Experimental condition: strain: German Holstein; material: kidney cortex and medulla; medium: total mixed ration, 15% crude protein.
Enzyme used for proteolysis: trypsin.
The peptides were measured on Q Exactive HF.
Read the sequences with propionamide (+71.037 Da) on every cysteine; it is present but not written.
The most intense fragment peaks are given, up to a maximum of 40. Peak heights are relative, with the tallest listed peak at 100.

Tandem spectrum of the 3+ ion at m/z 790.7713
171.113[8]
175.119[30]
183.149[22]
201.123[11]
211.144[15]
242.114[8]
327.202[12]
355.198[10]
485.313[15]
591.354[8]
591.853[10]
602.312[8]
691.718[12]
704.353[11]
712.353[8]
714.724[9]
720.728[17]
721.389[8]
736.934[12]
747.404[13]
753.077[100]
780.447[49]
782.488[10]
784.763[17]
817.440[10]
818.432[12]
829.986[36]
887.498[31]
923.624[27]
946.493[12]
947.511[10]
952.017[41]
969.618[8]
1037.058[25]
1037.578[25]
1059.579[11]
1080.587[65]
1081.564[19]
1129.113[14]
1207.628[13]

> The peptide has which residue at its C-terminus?
R, that is, arginine.

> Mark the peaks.
175.119 (y1); 969.618 (y8); 485.313 (y8++); 591.354 (y10++); 736.934 (y12++); 780.447 (y13++); 829.986 (y14++); 887.498 (y15++); 952.017 (y16++); 691.718 (y18+++); 1080.587 (y19++); 720.728 (y19+++); 1129.113 (y20++); 753.077 (y20+++); 211.144 (b2); 355.198 (b4); 712.353 (b7); 183.149 (a2); 327.202 (a4); 784.763 (prec-H2O+++); 171.113 (int. GL); 242.114 (int. PSG); 591.853 (y10++ iso1)

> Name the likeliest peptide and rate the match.
LPSGLEDVSKYPDLVAELLRR - 99%